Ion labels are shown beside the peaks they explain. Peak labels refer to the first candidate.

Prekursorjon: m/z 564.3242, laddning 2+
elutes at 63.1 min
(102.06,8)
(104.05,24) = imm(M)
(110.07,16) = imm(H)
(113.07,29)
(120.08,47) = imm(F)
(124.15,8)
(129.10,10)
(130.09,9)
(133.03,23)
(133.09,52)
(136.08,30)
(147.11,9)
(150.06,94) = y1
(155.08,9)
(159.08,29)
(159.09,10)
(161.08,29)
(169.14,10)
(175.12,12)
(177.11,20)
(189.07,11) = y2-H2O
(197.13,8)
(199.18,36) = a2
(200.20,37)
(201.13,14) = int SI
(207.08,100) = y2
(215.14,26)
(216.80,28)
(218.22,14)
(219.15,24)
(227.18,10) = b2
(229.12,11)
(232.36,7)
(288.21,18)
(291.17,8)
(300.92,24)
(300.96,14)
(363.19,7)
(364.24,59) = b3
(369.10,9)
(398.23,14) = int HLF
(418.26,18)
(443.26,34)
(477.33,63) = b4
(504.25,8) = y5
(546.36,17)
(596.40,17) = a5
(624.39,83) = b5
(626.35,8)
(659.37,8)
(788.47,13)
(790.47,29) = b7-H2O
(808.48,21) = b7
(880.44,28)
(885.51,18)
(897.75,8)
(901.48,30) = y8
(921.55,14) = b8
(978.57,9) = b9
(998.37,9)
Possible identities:
1) LIHLFPSIGM: high
Elemental formula: C54H86N12O12S | Calculated monoisotopic mass: 1126.6209 Da | Error: +11.5 ppm | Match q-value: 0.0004 | Termini: one end was not made by the enzyme

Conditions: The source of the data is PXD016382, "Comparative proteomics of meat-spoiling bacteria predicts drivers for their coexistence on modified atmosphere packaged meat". The sample: material: bacterial cells; medium: meat simulation medium; time: exponential growth phase. Digest: trypsin. Fragmentation was carried out by HCD, with Q Exactive HF-X as the instrument.